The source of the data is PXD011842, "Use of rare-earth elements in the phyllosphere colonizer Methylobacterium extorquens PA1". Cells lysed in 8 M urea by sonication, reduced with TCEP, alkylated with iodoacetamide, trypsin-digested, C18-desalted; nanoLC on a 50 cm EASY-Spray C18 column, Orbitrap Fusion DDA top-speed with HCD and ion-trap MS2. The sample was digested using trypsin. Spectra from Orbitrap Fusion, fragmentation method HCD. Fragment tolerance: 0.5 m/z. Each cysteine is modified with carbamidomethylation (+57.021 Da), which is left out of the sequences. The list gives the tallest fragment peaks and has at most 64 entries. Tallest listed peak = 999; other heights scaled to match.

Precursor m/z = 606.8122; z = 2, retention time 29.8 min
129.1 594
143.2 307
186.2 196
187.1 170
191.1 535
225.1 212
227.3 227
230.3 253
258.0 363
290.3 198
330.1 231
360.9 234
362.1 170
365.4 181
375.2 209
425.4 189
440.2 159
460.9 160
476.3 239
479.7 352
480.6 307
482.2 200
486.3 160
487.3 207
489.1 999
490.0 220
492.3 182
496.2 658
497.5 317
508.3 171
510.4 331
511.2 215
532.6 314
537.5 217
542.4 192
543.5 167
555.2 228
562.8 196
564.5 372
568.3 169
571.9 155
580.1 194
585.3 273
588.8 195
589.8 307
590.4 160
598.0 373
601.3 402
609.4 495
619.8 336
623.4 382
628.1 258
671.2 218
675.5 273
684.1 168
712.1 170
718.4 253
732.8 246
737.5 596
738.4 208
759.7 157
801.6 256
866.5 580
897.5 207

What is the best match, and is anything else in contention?
SMQEGAIAHLR - secure

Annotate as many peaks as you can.
496.2 = y4+ | 737.5 = y7+ | 866.5 = y8+ | 191.1 = a2+ | 609.4 = y5+ | 598.0 = precursor-H2O++ | 476.3 = b4+ | 330.1 = b3-NH3+ | 738.4 = y7+ isotope | 425.4 = y3+

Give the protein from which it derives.
Uncharacterized protein (BK022_06610, A0A1S1P6P4), residues 271 to 281 (other genes whose proteins hold it: 1).

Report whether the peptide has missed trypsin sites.
Missed cleavages: none.